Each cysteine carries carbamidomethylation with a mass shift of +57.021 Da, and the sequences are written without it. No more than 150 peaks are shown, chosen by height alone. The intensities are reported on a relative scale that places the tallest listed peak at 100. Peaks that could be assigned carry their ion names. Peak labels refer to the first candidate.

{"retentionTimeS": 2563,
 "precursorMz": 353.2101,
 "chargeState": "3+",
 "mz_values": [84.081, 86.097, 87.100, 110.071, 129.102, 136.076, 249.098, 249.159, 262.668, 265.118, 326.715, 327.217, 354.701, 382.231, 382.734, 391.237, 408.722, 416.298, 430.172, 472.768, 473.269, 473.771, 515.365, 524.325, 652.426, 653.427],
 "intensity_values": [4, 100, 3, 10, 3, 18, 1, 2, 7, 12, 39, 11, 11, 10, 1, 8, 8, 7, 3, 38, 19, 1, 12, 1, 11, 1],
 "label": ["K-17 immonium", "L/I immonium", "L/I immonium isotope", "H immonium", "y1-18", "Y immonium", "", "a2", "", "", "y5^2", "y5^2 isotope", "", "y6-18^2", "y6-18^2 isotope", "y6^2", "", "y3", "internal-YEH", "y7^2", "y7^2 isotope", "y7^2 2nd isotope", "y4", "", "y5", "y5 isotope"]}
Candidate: IYEHVLRK
Assignment confidence: high
Close rivals: none
Calculated mass: 1056.6080 Da | Matched intensity: 88% | Cleavages seen: 5 of 7 | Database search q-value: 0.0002 | Source protein: CTP synthase (pyrG, Q88MG1) | Protein positions: 94-101 | Taxon: Pseudomonas putida | Stretches of unproven order: L6-K8

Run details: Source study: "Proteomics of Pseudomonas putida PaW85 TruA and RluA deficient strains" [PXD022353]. Sample from Pseudomonas putida KT2440. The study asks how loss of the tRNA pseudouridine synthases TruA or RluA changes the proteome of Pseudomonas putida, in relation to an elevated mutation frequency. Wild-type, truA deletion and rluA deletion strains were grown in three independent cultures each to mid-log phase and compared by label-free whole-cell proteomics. The sample: strain: PaW85 (KT2440 isogenic); material: whole cells; genotype: wild type; medium: M9 glucose + casamino acids; time: mid-log phase. The digest was prepared with trypsin. Acquisition was done on LTQ Orbitrap XL.